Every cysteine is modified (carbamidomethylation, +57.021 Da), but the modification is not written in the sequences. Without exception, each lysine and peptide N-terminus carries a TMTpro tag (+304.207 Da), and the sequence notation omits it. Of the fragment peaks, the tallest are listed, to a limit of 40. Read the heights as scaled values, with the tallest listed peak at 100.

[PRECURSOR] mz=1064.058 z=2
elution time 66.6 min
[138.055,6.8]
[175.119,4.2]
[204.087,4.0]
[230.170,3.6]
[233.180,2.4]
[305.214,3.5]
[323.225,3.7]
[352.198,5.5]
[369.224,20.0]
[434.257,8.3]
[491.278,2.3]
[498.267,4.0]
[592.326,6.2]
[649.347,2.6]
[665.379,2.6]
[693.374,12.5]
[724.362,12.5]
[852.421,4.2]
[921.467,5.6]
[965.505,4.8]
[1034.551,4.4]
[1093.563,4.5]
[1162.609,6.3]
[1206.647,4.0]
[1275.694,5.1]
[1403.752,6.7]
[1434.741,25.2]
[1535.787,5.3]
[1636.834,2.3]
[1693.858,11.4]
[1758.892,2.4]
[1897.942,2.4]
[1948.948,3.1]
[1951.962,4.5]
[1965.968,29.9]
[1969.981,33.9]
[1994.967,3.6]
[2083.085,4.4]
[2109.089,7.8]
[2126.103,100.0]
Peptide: EGTTPMLQLQPEEPPR
Match probability: 99%
PTMs: only the fixed ones | Molecular formula: C86[13C]7H152N22[15N]2O30S | Monoisotopic mass: 2126.1002 Da | Matched intensity: 45% | Bonds covered: 12 of 15 | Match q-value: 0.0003 | Measured neutral mass: 2126.101 Da | Order taken from the database: P5-M6, P11-E12
Labelled peaks:
[138.055,6.8] "n/a"
[175.119,4.2] "y1"
[204.087,4.0] "n/a"
[230.170,3.6] "n/a"
[233.180,2.4] "n/a"
[305.214,3.5] "whole tag"
[323.225,3.7] "n/a"
[352.198,5.5] "y3-NH3"
[369.224,20.0] "y3"
[434.257,8.3] "b1"
[491.278,2.3] "b2"
[498.267,4.0] "y4"
[592.326,6.2] "b3"
[649.347,2.6] "n/a"
[665.379,2.6] "a4"
[693.374,12.5] "b4"
[724.362,12.5] "y6"
[852.421,4.2] "y7"
[921.467,5.6] "b6"
[965.505,4.8] "y8"
[1034.551,4.4] "b7"
[1093.563,4.5] "y9"
[1162.609,6.3] "b8"
[1206.647,4.0] "y10"
[1275.694,5.1] "b9"
[1403.752,6.7] "b10"
[1434.741,25.2] "y12"
[1535.787,5.3] "y13"
[1636.834,2.3] "y14"
[1693.858,11.4] "y15"
[1758.892,2.4] "b13"
[1897.942,2.4] "n/a"
[1948.948,3.1] "n/a"
[1951.962,4.5] "n/a"
[1965.968,29.9] "n/a"
[1969.981,33.9] "n/a"
[1994.967,3.6] "n/a"
[2083.085,4.4] "n/a"
[2109.089,7.8] "n/a"
[2126.103,100.0] "n/a"

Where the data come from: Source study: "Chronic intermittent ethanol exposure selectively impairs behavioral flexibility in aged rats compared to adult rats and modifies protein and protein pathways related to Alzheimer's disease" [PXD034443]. The material is from Rattus norvegicus. Recorded for this sample: material: hippocampus; time: aged (70 weeks old at start); tmt mix: ethanol gavage and water gavage rats; fraction: 18. Proteins were cut into peptides with trypsin. Instrument for these spectra: Q Exactive HF.